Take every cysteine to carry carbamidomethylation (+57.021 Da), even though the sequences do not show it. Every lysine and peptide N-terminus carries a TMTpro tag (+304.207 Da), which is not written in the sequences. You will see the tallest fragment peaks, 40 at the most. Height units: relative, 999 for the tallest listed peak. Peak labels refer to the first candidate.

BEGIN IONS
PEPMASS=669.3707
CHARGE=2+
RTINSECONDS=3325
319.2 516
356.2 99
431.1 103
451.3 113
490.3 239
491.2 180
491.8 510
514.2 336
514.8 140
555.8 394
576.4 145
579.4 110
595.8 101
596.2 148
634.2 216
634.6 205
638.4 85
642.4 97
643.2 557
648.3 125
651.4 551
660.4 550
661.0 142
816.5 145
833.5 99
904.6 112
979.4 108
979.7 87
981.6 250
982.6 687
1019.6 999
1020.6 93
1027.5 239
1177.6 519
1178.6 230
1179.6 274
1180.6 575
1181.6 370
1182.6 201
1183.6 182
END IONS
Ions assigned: 319.2 (y_3), 576.4 (b_3), 660.4 (prec-H2O++), 816.5 (y_8-NH3), 833.5 (y_8), 904.6 (b_6), 1019.6 (b_7), 1020.6 (b_7 isotope)
Possible sequences:
  SLASQLDSGR 0.90
Modified residues: only the fixed ones
Backbone bonds with an ion: 4 of 9
Observed mass: 1336.727 Da

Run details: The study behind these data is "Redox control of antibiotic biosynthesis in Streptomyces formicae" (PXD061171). Sample from Streptomyces formicae. Recorded for this sample: material: whole-cell biomass; medium: SFM agar; time: 5 days growth. Protein cleavage by trypsin. The peptide ions were fragmented by CID; the mass spectrometer was Orbitrap Eclipse. MS2 resolution: low (0.5 m/z tolerance).